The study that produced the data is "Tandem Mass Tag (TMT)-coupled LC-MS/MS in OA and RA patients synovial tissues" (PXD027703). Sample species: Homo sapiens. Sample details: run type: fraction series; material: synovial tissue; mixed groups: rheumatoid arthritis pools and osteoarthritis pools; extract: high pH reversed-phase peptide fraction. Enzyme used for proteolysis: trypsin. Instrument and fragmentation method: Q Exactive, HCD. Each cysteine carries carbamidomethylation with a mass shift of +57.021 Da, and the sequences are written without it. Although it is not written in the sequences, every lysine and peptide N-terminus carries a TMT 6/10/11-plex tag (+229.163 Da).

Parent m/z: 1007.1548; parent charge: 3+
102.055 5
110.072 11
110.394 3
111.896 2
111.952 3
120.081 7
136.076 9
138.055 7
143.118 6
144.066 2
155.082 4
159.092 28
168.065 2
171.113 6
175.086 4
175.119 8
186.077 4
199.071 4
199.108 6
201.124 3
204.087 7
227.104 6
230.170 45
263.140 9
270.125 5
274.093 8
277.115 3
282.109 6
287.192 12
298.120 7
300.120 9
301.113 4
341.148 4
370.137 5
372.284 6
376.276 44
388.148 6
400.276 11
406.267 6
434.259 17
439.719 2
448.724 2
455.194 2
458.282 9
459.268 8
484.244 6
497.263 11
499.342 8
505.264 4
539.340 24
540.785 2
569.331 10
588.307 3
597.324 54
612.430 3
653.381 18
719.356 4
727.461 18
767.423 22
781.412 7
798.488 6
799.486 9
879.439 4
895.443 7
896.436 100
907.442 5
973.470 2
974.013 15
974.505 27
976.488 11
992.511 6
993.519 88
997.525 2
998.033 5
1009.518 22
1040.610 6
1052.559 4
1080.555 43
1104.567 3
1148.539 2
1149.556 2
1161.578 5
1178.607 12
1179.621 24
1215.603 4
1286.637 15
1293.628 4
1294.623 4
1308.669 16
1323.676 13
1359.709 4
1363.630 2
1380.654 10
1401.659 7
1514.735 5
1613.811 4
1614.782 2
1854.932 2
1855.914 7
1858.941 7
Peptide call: GFYPSDISVEWESN[Deamidated]GQPENNYK (confidence 95%)
Modifications: deamidation on N14 | Chemical formula: C130[13C]8H197N29[15N]2O45 | Error: +4.5 ppm | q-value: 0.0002 | Protein's organism: Homo sapiens | Observed mass: 3018.443 Da | Order taken from the database: P4-S5, S8-E12, G15-Q16, P17-E18
Identified fragments: 102.055 is immonium E, 120.081 is immonium F, 136.076 is immonium Y, 159.092 is immonium W, 199.108 is internal PE-CO, 201.124 is internal IS, 227.104 is internal PE, 230.170 is cleaved tag, 282.109 is internal PSD-H2O, 287.192 is b1, 300.120 is internal PSD, 301.113 is internal N[Deamidated]GQ, 341.148 is internal PEN, 376.276 is y1, 388.148 is internal SN[Deamidated]GQ, 406.267 is a2, 434.259 is b2, 497.263 is y6²⁺, 539.340 is y2, 569.331 is a3, 597.324 is b3, 653.381 is y3, 767.423 is y4, 781.412 is b5, 879.439 is y5-NH3, 896.436 is b6, 976.488 is y6-NH3, 993.519 is y6, 1009.518 is b7, 1161.578 is y8-NH3, 1178.607 is y8, 1293.628 is y9, 1294.623 is y9 13C, 1363.630 is y10-NH3, 1380.654 is y10